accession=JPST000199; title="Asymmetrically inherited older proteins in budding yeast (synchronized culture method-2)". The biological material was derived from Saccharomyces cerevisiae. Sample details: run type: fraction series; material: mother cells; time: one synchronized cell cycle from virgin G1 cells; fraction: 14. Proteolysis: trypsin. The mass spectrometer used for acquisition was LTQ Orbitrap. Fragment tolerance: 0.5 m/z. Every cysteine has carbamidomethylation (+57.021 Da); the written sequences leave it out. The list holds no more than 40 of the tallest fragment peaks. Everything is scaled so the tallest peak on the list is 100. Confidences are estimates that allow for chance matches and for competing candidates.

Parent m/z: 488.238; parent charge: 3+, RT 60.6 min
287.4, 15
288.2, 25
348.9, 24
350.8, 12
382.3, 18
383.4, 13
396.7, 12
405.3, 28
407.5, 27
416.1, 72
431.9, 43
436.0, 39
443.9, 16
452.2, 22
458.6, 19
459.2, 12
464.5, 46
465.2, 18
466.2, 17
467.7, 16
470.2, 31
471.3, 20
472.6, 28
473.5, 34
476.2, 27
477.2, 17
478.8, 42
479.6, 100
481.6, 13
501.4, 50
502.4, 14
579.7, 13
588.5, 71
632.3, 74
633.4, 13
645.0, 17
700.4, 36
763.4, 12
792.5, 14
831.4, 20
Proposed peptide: SHFEQAMMNVIR (0.99)
Modified residues: none; Backbone bonds with an ion: 5 of 11; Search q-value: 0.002; Protein match: tRNA (uracil-O(2)-)-methyltransferase (TRM44, Q02648); Taxon: Saccharomyces cerevisiae; Stretches of unproven order: S1-A6, N9-V10
Fragment matches:
288.2: y2
350.8: b6++
382.3: y6++
416.1: b7++
501.4: y4
502.4: y4 M+1
588.5: b10++
632.3: y5
633.4: y5 M+1
645.0: b11++
700.4: b6
763.4: y6
831.4: b7